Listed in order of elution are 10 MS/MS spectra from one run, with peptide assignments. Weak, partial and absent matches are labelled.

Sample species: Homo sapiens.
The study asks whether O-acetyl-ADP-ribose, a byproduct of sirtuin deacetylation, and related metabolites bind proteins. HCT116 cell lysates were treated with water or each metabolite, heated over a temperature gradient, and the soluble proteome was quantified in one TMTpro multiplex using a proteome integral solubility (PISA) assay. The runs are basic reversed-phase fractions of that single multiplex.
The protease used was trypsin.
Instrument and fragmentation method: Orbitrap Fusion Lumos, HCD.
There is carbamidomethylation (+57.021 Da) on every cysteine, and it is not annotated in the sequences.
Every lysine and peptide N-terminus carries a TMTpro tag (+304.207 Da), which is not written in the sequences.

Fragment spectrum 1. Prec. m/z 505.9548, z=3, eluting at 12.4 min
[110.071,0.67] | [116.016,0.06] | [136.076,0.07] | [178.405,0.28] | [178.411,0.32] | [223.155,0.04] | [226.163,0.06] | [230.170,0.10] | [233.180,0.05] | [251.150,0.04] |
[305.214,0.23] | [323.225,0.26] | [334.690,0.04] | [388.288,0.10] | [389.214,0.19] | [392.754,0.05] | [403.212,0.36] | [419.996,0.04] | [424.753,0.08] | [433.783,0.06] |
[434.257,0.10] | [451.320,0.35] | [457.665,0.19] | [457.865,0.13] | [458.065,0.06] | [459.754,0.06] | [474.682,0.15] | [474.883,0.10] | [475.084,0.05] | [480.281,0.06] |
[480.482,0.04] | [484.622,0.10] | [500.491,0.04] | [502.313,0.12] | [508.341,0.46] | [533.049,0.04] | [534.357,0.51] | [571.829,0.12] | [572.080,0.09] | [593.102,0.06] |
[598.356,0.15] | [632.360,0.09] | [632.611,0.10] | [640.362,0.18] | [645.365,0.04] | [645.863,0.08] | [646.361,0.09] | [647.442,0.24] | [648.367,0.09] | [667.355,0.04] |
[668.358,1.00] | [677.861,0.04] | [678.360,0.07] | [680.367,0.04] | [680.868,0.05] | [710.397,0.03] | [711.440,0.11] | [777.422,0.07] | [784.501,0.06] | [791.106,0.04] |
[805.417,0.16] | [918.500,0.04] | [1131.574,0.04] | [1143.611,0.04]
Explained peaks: 451.32 is y1 +K | 226.16 is y1 2+ | 598.36 is y2 +M[Oxidation] | 711.44 is y3 +L | 805.42 is b4 | 918.50 is b5 +L | 534.36 is y2-CH4SO | 647.44 is y3-CH4SO | 777.42 is a4 | 484.62 is precursor-CH4SO 3+ | 305.21 is whole tag
Possible identities:
1. ANEWLM[Oxidation]K: 85%
Modifications: oxidation on M6
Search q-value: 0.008
Precursor neutral mass: 1514.843 Da

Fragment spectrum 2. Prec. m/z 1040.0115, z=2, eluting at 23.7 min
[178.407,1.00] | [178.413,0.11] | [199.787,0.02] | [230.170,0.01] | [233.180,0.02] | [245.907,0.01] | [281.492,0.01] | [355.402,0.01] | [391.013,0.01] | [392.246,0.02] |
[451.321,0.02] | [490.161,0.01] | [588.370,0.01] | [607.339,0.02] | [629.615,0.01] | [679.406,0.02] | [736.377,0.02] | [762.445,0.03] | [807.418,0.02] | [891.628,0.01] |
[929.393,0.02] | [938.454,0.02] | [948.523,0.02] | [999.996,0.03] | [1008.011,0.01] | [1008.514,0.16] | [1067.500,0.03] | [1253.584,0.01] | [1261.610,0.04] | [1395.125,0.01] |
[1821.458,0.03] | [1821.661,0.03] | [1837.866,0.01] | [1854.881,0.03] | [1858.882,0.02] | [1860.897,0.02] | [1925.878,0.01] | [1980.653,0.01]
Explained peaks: 451.32 is y1 +K | 679.41 is y3 +NN | 392.25 is b1 +S | 607.34 is b3 +TN | 736.38 is b4 +E | 807.42 is b5 +A | 938.45 is b6 +M | 1067.50 is b7 +E | 1253.58 is b8 +W | 762.45 is y4-CH4SO | 948.52 is y5-CH4SO | 1008.01 is precursor-CH4SO 2+
Possible identities:
1. STNEAMEWM[Oxidation]NNK: 90%
Modifications: oxidation on M9
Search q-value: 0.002
Precursor neutral mass: 2078.008 Da

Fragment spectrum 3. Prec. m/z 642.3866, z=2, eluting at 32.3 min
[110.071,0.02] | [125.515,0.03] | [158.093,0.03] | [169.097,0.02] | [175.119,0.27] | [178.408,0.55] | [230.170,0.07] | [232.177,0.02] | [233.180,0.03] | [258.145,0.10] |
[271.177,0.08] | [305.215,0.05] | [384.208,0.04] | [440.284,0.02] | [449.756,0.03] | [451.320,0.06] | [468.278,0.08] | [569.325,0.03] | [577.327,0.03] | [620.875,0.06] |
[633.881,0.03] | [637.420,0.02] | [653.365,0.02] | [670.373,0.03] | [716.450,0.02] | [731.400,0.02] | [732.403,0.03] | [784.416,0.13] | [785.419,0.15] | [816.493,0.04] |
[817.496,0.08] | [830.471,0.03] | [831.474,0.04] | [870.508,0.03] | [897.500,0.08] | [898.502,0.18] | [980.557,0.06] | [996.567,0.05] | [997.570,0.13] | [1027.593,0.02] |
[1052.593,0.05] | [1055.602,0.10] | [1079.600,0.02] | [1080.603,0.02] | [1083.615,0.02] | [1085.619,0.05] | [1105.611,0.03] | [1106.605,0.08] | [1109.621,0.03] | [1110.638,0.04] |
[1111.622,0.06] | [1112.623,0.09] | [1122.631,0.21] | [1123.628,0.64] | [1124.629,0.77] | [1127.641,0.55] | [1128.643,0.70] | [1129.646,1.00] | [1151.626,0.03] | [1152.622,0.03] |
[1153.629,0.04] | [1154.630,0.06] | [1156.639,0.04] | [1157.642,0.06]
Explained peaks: 175.12 is y1 +R | 816.49 is y7 | 468.28 is b1 +Y | 569.33 is b2 +T | 670.37 is b3 +T | 784.42 is b4 +N | 897.50 is b5 +L | 996.57 is b6 +V | 158.09 is y1-NH3 | 271.18 is y2-NH3 | 440.28 is a1 | 305.22 is whole tag
Possible identities:
1. YTTNLVIR: 90%
Modifications: only the fixed ones
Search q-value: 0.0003
Precursor neutral mass: 1282.759 Da

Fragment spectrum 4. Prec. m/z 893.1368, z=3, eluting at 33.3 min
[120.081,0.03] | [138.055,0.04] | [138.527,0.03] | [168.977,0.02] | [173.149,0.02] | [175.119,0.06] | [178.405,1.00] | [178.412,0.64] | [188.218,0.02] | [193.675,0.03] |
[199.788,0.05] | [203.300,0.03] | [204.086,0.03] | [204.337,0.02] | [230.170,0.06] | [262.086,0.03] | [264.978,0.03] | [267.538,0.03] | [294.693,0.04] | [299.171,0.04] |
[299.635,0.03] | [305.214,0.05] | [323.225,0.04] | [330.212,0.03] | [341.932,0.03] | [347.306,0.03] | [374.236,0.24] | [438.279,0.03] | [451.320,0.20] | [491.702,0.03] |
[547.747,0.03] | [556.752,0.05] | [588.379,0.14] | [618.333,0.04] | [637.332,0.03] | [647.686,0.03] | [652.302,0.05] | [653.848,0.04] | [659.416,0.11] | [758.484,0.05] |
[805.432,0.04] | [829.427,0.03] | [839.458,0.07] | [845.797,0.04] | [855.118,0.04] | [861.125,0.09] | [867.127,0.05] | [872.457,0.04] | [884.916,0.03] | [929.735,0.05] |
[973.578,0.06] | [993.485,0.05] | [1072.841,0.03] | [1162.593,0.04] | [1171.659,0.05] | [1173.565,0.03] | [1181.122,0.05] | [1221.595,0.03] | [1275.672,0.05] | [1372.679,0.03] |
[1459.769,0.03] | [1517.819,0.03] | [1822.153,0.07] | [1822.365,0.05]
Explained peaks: nothing assigned
Possible identities: no reliable match
Precursor neutral mass: 2676.389 Da

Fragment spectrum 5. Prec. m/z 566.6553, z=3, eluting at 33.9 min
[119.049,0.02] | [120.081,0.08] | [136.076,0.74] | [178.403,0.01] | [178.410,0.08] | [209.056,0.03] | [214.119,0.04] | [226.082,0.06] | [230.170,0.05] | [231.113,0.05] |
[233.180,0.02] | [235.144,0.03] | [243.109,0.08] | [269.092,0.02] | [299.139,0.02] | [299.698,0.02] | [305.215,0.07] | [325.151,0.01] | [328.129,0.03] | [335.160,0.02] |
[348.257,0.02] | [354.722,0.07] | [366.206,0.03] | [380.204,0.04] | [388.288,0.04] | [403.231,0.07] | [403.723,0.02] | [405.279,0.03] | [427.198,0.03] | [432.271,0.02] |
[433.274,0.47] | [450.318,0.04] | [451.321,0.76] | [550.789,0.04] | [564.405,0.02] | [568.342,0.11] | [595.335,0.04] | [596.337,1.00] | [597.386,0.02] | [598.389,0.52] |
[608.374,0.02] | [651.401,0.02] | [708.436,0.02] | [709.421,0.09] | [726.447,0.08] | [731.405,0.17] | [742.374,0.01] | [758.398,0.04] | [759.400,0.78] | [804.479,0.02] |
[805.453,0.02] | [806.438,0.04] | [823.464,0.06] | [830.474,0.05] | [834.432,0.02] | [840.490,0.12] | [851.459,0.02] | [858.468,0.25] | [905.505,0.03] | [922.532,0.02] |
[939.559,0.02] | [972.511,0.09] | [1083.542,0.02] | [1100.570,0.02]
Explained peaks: 451.32 is y1 +K | 598.39 is y2 +F | 299.70 is y2 2+ | 726.45 is y3 +Q | 840.49 is y4 +N | 939.56 is y5 +V | 433.27 is b1 +Q | 596.34 is b2 +Y | 759.40 is b3 +Y | 858.47 is b4 +V | 972.51 is b5 +N | 1100.57 is b6 +Q | 708.44 is y3-H2O | 709.42 is y3-NH3 | 823.46 is y4-NH3 | 922.53 is y5-NH3 | 742.37 is b3-NH3 | 1083.54 is b6-NH3 | 405.28 is a1 | 568.34 is a2 | 731.41 is a3 | 830.47 is a4 | 214.12 is internal-VN | 243.11 is internal-NQ | 120.08 is imm. F | 136.08 is imm. Y | 305.22 is whole tag
Possible identities:
1. QYYVNQFK: 99%
Modifications: only the fixed ones
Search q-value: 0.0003
Precursor neutral mass: 1696.944 Da

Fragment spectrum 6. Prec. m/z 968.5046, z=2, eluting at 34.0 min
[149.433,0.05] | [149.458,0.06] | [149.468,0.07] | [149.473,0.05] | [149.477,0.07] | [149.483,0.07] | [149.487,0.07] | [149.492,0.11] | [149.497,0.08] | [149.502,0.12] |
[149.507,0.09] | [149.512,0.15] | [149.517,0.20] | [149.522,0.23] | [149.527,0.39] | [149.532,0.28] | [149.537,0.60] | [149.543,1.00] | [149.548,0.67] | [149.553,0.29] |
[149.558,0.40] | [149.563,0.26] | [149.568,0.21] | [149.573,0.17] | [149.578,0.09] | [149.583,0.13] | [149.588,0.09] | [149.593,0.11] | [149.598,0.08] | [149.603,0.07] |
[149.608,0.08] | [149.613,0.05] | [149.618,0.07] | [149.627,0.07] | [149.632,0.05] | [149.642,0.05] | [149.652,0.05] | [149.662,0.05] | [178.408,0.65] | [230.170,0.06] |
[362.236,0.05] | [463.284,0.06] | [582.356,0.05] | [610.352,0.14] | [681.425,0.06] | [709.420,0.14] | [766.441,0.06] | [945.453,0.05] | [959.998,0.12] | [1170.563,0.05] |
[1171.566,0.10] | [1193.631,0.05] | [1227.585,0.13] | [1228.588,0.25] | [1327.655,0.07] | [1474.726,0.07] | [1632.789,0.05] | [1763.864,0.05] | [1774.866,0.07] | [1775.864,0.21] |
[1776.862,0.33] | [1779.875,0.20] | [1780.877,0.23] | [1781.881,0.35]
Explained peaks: 945.45 is y9 | 1170.56 is y11 +PQ | 1227.59 is y12 +G | 362.24 is b1 +G | 463.28 is b2 +T | 610.35 is b3 +F | 709.42 is b4 +V | 766.44 is b5 +G | 582.36 is a3 | 681.43 is a4 | 960.00 is precursor-NH3 2+
Possible identities:
1. GTFVGPQGGSPWAQSR: 90%
Modifications: only the fixed ones
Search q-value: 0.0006
Precursor neutral mass: 1934.995 Da

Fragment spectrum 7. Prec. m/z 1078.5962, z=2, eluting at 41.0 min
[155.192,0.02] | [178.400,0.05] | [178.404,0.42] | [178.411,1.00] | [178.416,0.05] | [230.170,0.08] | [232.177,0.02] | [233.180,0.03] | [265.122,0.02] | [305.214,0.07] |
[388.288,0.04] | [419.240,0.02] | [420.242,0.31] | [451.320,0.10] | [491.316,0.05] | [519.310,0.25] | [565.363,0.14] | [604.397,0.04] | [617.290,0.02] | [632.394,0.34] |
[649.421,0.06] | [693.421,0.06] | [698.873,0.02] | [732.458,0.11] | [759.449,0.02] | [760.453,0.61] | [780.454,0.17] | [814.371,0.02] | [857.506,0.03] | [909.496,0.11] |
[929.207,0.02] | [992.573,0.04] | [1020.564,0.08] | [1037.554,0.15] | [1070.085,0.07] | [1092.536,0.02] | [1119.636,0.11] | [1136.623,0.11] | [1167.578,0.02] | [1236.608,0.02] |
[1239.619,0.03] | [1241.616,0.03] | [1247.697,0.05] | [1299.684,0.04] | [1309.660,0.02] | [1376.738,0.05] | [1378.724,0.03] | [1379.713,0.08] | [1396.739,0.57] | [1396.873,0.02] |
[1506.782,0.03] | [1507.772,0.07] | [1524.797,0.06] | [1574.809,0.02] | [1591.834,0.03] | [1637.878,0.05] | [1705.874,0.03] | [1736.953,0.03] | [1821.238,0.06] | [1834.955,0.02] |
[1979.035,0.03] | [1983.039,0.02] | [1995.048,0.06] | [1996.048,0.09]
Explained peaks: 451.32 is y1 +K | 565.36 is y2 +N | 693.42 is y3 +Q | 780.45 is y4 +S | 909.50 is y5 +E | 1037.55 is y6 +Q | 1136.62 is y7 +V | 1299.68 is y8 +Y | 1396.74 is y9 +P | 698.87 is y9 2+ | 1524.80 is y10 +Q | 1637.88 is y11 +L | 1736.95 is y12 +V | 420.24 is b1 +D | 519.31 is b2 +V | 632.39 is b3 +L | 760.45 is b4 +Q | 857.51 is b5 +P | 1020.56 is b6 +Y | 1119.64 is b7 +V | 1247.70 is b8 +Q | 1376.74 is b9 +E | 1591.83 is b11 +SQ | 1705.87 is b12 +N | 1378.72 is y9-H2O | 1379.71 is y9-NH3 | 1506.78 is y10-H2O | 1507.77 is y10-NH3 | 1574.81 is b11-NH3 | 491.32 is a2 | 604.40 is a3 | 732.46 is a4 | 992.57 is a6 | 1070.09 is precursor-NH3 2+ | 617.29 is internal-PYVQE | 305.21 is whole tag
Possible identities:
1. DVLQPYVQESQNK: 99%
Modifications: only the fixed ones
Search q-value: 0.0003
Precursor neutral mass: 2155.178 Da

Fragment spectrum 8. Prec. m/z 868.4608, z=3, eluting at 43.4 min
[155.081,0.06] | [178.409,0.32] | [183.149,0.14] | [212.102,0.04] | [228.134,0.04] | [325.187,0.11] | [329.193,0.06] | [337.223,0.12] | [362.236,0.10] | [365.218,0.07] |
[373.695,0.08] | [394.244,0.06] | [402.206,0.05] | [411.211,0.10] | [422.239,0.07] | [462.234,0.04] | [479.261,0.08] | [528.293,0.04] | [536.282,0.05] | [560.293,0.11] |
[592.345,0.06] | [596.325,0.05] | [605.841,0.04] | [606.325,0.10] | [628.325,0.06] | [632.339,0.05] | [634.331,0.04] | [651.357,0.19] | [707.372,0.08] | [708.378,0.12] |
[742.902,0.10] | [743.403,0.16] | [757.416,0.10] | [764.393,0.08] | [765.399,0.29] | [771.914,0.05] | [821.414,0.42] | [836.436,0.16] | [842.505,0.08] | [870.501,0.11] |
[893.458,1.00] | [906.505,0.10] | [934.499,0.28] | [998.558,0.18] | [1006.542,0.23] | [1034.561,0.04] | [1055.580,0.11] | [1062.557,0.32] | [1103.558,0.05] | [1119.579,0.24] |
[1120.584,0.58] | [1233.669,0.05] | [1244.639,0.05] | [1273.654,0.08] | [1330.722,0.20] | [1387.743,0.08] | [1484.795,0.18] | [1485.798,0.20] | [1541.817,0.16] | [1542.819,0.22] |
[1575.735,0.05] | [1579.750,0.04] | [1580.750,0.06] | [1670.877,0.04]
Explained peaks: 329.19 is y3 +GPR | 651.36 is y6 +PPQ | 708.38 is y7 +G | 765.40 is y8 +G | 836.44 is y9 +A | 893.46 is y10 +G | 1006.54 is y11 +I | 1120.58 is y12 +N | 1233.67 is y13 +I | 1330.72 is y14 +P | 1387.74 is y15 +G | 1484.80 is y16 +P | 742.90 is y16 2+ | 1541.82 is y17 +G | 362.24 is b1 +G | 606.33 is b3 +PM[Oxidation] | 707.37 is b4 +T | 764.39 is b5 +G | 821.41 is b6 +G | 934.50 is b7 +I | 1062.56 is b8 +Q | 1119.58 is b9 +G | 1273.65 is b11 +PG | 634.33 is y6-NH3 | 1103.56 is y12-NH3 | 757.42 is b6-CH4SO | 870.50 is b7-CH4SO | 998.56 is b8-CH4SO | 1055.58 is b9-CH4SO | 906.51 is a7 | 1034.56 is a8 | 155.08 is internal-GP | 212.10 is internal-GPG | 228.13 is internal-IN | 325.19 is internal-PIN | 365.22 is internal-PGPI | 479.26 is internal-PGPIN | 592.35 is internal-PGPINI | 743.40 is y16 2+ iso1 | 1485.80 is y16 iso1 | 1542.82 is y17 iso1
Possible identities:
1. GPM[Oxidation]TGGIQGPGPINIGAGGPPQGPR: 99%
Modifications: oxidation on M3
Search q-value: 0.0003
Precursor neutral mass: 2602.361 Da

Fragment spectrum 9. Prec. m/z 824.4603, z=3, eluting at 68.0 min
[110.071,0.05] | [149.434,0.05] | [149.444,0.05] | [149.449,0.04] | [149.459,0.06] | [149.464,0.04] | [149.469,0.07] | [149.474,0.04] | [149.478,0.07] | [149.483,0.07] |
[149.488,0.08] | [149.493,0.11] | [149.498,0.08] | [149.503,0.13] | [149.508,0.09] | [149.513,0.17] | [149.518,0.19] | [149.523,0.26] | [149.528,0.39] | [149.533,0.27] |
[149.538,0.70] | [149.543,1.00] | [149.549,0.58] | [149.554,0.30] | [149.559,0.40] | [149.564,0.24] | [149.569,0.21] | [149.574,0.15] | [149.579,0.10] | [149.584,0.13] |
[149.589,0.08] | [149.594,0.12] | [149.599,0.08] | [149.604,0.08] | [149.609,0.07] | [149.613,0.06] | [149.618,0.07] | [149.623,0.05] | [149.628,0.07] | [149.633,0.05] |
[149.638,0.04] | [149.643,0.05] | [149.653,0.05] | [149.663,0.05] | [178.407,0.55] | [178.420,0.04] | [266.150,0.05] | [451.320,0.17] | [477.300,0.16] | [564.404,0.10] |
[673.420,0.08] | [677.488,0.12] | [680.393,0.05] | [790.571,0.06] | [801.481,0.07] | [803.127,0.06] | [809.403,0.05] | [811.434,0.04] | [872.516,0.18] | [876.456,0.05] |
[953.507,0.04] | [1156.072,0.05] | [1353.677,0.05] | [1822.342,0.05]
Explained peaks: 451.32 is y1 +K | 564.40 is y2 +I | 677.49 is y3 +L | 790.57 is y4 +L | 680.39 is b3 +EFV | 811.43 is b4 +M | 953.51 is b6 +AA | 803.13 is precursor-CH4SO 3+ | 110.07 is imm. H
Possible identities:
1. EFVMAAGTANTM[Oxidation]HLLIK: 90%
Modifications: oxidation on M12
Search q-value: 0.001
Precursor neutral mass: 2470.359 Da

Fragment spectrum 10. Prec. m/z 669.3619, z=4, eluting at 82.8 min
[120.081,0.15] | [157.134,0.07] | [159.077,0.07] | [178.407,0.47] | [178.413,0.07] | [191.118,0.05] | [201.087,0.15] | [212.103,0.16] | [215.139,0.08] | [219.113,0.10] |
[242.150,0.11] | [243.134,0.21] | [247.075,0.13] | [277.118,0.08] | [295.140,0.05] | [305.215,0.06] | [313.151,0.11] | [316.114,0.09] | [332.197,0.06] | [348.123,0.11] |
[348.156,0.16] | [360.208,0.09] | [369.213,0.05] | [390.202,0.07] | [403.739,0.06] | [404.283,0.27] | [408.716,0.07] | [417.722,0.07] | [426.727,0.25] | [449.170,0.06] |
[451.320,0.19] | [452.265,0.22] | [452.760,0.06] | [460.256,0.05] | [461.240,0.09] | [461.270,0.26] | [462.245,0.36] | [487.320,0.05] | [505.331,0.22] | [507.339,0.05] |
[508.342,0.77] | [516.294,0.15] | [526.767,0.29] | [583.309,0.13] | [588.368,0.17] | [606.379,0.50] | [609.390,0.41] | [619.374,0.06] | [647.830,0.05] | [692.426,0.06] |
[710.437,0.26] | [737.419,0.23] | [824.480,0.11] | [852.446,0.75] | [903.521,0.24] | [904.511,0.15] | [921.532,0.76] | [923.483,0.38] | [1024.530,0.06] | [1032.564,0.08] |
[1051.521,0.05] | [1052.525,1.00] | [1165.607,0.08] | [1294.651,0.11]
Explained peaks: 451.32 is y1 +K | 508.34 is y2 +G | 609.39 is y3 +T | 710.44 is y4 +T | 824.48 is y5 +N | 921.53 is y6 +P | 461.27 is y6 2+ | 404.28 is b1 +V | 505.33 is b2 +T | 606.38 is b3 +T | 737.42 is b4 +M | 852.45 is b5 +D | 923.48 is b6 +A | 1052.53 is b7 +E | 1165.61 is b8 +L | 1294.65 is b9 +E | 692.43 is y4-H2O | 403.74 is y5-H2O 2+ | 903.52 is y6-H2O | 904.51 is y6-NH3 | 452.27 is y6-H2O 2+ | 452.76 is y6-NH3 2+ | 1032.56 is y7-NH3 | 516.29 is y7-H2O 2+ | 487.32 is b2-H2O | 588.37 is b3-H2O | 1024.53 is a7 | 159.08 is internal-TG | 191.12 is internal-FA-CO | 201.09 is internal-AE | 212.10 is internal-PN | 215.14 is internal-EL-CO | 219.11 is internal-FA | 242.15 is internal-IQ | 243.13 is internal-EL | 247.08 is internal-MD | 277.12 is internal-EF | 295.14 is internal-PNT-H2O | 313.15 is internal-PNT | 316.11 is internal-DAE | 332.20 is internal-FAI | 348.12 is internal-TMD | 348.16 is internal-EFA | 390.20 is internal-LEF | 449.17 is internal-TTMD | 460.26 is internal-FAIQ | 461.24 is internal-LEFA | 120.08 is imm. F | 305.22 is whole tag
Possible identities:
1. VTTMDAELEFAIQPNTTGK: 99%
Modifications: only the fixed ones
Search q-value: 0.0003
Precursor neutral mass: 2673.418 Da